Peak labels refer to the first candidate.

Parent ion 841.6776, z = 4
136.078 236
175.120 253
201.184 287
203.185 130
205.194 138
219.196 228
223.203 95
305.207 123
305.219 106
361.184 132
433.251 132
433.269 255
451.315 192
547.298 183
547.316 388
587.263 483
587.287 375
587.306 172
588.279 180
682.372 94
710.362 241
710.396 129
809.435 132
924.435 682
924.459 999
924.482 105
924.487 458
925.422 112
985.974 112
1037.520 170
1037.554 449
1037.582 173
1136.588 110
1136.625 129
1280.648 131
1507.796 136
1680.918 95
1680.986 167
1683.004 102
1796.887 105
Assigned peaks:
136.078 immonium Y
175.120 y1
361.184 y3
433.269 b1
547.316 b2
587.287 y5
682.372 a3
809.435 b4
924.482 b5
985.974 y16²⁺
1037.554 b6
1136.625 b7
1507.796 y11
1796.887 y14
Rank 1: [iTRAQ8plex]-QNYVDLVSGLSSSSDSSSQVK[iTRAQ8plex]PEADR
ID confidence: 0.90
Formula: C127[13C]14H231N39[15N]2O53 | Matched intensity: 33% | Cleavages seen: 12 of 25 | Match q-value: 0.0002 | Order not fixed by the main ion series: Y3-V4, S8-L10, S13-D15, S16-K21, P22-E23, A24-D25

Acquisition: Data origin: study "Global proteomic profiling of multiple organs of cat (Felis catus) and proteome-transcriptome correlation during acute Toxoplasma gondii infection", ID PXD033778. Species: Felis catus. Sample conditions: time: 7 days post-infection. Proteins were digested with trypsin. MS used: TripleTOF 5600.